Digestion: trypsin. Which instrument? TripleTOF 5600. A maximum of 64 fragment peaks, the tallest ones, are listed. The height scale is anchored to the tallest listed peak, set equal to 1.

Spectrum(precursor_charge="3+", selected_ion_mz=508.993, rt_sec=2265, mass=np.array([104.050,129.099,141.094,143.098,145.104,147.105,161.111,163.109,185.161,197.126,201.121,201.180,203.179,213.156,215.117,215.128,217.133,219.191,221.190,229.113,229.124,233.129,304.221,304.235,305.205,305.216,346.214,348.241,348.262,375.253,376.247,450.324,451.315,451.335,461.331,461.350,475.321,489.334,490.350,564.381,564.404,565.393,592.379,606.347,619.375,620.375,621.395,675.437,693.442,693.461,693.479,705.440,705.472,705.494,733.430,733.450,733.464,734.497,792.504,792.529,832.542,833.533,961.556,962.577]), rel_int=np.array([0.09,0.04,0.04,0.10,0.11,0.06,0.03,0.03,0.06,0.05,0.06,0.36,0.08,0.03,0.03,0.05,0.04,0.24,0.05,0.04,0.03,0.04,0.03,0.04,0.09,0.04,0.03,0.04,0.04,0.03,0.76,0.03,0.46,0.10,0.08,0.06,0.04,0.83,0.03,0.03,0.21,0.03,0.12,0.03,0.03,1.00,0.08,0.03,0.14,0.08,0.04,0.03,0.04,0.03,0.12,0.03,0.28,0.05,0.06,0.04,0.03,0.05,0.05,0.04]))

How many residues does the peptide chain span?
It has 8 residues.

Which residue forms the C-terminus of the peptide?
Lysine, K.

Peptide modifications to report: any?
Yes, this peptide has an iTRAQ 8-plex tag on the N-terminus and an iTRAQ 8-plex tag on K8.

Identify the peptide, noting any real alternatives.
(+304.21)-AIMLVELK(+304.21) (99%)

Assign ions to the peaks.
y1 at 451.315, y2 at 564.404, y3 at 693.442, y4 at 792.504, y6+++ at 346.214, b1 at 376.247, b2 at 489.334, b3 at 620.375, b4 at 733.464, b5 at 832.542, b6 at 961.556, y3-H2O at 675.437, a2 at 461.331, a3 at 592.379, immonium M at 104.050